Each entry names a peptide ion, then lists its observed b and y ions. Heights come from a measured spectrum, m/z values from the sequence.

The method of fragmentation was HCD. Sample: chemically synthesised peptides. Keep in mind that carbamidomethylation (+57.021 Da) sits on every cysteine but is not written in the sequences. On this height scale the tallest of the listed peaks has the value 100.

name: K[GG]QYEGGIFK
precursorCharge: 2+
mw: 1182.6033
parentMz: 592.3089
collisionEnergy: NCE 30
peak_mz: [147.1128,261.1577,294.1812,371.2037,407.2653,464.2867,521.3082,534.2671,650.3508,663.3097,720.3311,777.3526,813.4141,890.4366,941.4727,1037.5051]
I: [24,2,41,20,3,4,24,9,20,4,3,9,100,18,25,7]
label: ["y1","y5++","y2","b2","y3","y4","y5","b3","y6","b4","b5","b6","y7","b7","y8","b8"]

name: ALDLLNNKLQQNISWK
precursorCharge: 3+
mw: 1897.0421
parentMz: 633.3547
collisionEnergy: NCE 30
peak_mz: [147.1128,185.1284,300.1554,333.1921,388.2085,413.2395,420.2242,452.2378,508.7798,526.3235,533.3082,562.3271,572.8273,629.8488,640.3665,647.3511,686.8702,743.4122,754.4094,775.4097,799.9543,857.4678,882.5043,903.4683,914.0098,995.5884,1016.5524,1123.6470,1258.6902,1372.7332]
I: [26,78,100,35,2,31,86,4,3,10,20,2,2,28,5,39,63,51,2,62,25,72,11,79,5,6,57,3,13,12]
label: ["y1","b2","b3","y2","y6++","b4","y3","y7++","y8++","b5","y4","b10++","y9++","y10++","b6","y5","y11++","y12++","b7","y6","y13++","y14++","b8","y7","y15++","b9","y8","b10","y10","y11"]

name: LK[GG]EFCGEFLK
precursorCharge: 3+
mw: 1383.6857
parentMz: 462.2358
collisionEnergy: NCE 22
peak_mz: [147.1128,243.1396,260.1969,297.1683,316.6738,356.2292,377.1836,396.6891,407.2653,425.1998,450.7178,485.2718,489.7211,515.2391,536.3079,563.2553,593.3293,632.3402,636.3081,753.3600,792.3709,849.3923,900.4284,978.4349,1029.4709,1125.5034]
I: [9,3,5,3,5,5,12,8,14,1,6,11,3,2,9,2,100,23,17,21,4,2,3,3,2,2]
label: ["y1","b3++","y2","y5++","b4++","b2","y6++","b5++","y3","b6++","y7++","b3","b7++","y8++","y4","b8++","y5","b4","y9++","y6","b5","b6","y7","b7","y8","b8"]

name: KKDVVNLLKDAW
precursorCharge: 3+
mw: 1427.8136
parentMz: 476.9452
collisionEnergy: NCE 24
peak_mz: [129.1022,205.0972,236.1499,257.1972,276.1343,285.6841,316.6738,342.7056,372.2242,373.2158,391.1612,399.2476,430.2372,455.7896,479.7715,519.2562,519.8372,570.3610,577.3506,612.8691,632.3402,650.8666,684.4039,745.4243,797.4880,859.4672,910.5720]
I: [8,31,2,2,3,21,8,12,2,12,1,28,14,7,2,45,2,27,7,60,100,8,15,31,7,27,2]
label: ["b2++","y1","b4++","b2","y2","b5++","y5++","b6++","b3","y6++","y3","b7++","y7++","b8++","y8++","y4","b9++","b5","b10++","b11++","y5","y11++","b6","y6","b7","y7","b8"]

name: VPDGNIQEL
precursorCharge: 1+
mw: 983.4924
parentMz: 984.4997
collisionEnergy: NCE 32
peak_mz: [132.1019,197.1284,312.1554,369.1768,389.2031,483.2198,596.3038,724.3624,853.4050,885.4312]
I: [12,13,9,8,14,100,62,31,26,69]
label: ["y1","b2","b3","b4","y3","b5","b6","b7","b8","y8"]

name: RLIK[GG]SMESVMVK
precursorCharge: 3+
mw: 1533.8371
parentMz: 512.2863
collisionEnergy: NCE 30
peak_mz: [147.1128,246.1812,270.1924,313.2108,356.7269,377.2217,383.2765,422.2471,476.2901,486.7684,563.3221,576.7912,579.8186,625.4144,633.3333,692.3647,712.4464,823.4052,843.4869,910.4373]
I: [41,24,13,15,9,25,61,5,10,4,61,10,6,16,31,100,15,41,5,55]
label: ["y1","y2","b2","b4++","b5++","y3","b3","b6++","y4","b7++","y5","y9++","b9++","b4","y10++","y6","b5","y7","b6","y8"]

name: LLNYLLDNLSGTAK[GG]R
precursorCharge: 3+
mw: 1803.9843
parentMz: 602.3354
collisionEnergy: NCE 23
peak_mz: [175.1190,227.1754,295.1745,323.6852,341.2183,367.2012,417.2568,423.7432,480.7647,488.2939,504.2816,538.2782,589.3416,594.8202,617.3657,646.3631,651.3622,730.4498,732.8939,733.3951,789.9153,845.4767,846.4574,959.5197,960.5221,1072.6038,1075.5491,1188.6332]
I: [2,28,1,3,11,9,2,2,3,4,9,10,5,21,7,20,28,4,24,49,100,2,15,10,6,3,2,2]
label: ["y1","b2","y4++","y5++","b3","y6++","y2","y7++","y8++","y3","b4","y9++","y4","y10++","b5","y5","y11++","b6","y12++","y6","y13++","b7","y14++","b8","y8","b9","y9","y10"]

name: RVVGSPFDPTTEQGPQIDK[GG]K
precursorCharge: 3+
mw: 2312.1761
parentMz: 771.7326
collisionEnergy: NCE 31
peak_mz: [147.1128,298.6794,355.2452,389.2507,421.7402,429.7271,450.2509,478.2534,499.2987,504.2776,528.7773,617.3617,629.3253,643.8224,728.3755,736.3624,743.4199,745.4203,842.4730,858.4468,899.4945,1027.5531,1056.5472,1156.5957,1157.5950,1257.6433,1286.6376,1358.6910,1414.6962,1455.7438,1471.7175]
I: [6,3,4,22,9,6,4,5,23,17,3,10,4,2,18,5,18,3,25,100,43,8,11,7,8,6,9,2,2,2,4]
label: ["y1","b6++","b3","y2","y6++","b8++","y7++","b9++","b5","y3","b10++","y4","y10++","b12++","y12++","b14++","b7","y5","y6","b8","y7","y8","b10","y9","b11","y10","b12","y11","b13","y12","b14"]

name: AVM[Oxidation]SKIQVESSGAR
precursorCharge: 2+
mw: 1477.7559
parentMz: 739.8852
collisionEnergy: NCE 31
peak_mz: [171.1128,175.1190,303.1775,318.1482,405.1802,477.2416,533.2752,537.7988,581.3148,606.2842,646.3593,654.8325,704.3666,705.3526,774.4178,833.4112,946.4952,1074.5902,1161.6222,1308.6576]
I: [11,7,4,23,8,20,9,13,11,25,15,48,7,31,3,79,100,19,35,4]
label: ["b2","y1","y3","b3","b4","y5","b5","y10++","y11++","y6","b6","y12++","y13++","y7","b7","y8","y9","y10","y11","y12"]

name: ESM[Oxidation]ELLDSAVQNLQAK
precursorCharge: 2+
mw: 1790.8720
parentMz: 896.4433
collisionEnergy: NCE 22
peak_mz: [147.1128,218.1499,346.2085,364.1173,459.2926,493.1599,573.3355,606.2440,650.3670,719.3280,788.4060,800.4625,831.9220,834.3550,871.4996,921.3870,958.5316,992.4241,1073.5586,1091.4926,1186.6426,1219.5511,1299.7267,1333.5940,1446.6781,1574.7367,1645.7738]
I: [12,31,34,9,15,17,33,44,2,40,13,48,2,18,32,10,47,14,100,16,71,6,15,4,10,6,3]
label: ["y1","y2","y3","b3","y4","b4","y5","b5","y12++","b6","y14++","y7","y15++","b7","y8","b8","y9","b9","y10","b10","y11","b11","y12","b12","b13","b14","b15"]